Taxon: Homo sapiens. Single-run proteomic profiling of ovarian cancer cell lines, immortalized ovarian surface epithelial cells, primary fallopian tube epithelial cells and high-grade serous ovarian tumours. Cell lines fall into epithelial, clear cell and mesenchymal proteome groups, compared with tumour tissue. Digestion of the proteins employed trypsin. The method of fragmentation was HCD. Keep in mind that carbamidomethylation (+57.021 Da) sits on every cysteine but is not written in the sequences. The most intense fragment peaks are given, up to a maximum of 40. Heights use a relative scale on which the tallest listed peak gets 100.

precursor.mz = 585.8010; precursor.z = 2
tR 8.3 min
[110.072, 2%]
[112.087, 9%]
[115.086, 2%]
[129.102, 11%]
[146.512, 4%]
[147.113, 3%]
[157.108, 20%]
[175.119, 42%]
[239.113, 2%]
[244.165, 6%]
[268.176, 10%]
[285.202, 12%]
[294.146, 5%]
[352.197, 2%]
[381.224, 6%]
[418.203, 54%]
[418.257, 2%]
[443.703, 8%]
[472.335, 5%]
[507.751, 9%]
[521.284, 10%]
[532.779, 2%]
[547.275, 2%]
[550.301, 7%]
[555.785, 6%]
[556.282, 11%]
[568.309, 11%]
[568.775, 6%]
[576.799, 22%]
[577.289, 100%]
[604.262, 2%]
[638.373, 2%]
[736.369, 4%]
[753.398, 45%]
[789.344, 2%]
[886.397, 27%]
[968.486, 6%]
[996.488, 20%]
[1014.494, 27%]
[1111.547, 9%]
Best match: RKPGQADNER
Assignment confidence: almost certain
Mods: none | Formula: C46H79N19O17 | Calculated monoisotopic mass: 1169.5901 Da | Precursor mass error: -2.3 ppm | Matched intensity: 79% | Protein match: Midasin (MDN1, Q9NU22) | Location: 5099-5108 | Organism: Homo sapiens | Observed mass: 1169.587 Da
Assignments:
mz,ion
175.119,y_1
418.203,y_3
604.262,y_5
789.344,y_7
886.397,y_8
443.703,y_8^2+
1014.494,y_9
507.751,y_9^2+
285.202,b_2
638.373,b_6
753.398,b_7
996.488,b_9
157.108,y_1-H2O
268.176,b_2-NH3
736.369,b_7-NH3
968.486,a_9
576.799,precursor-H2O^2+
577.289,precursor-NH3^2+
112.087,R-NH3 immonium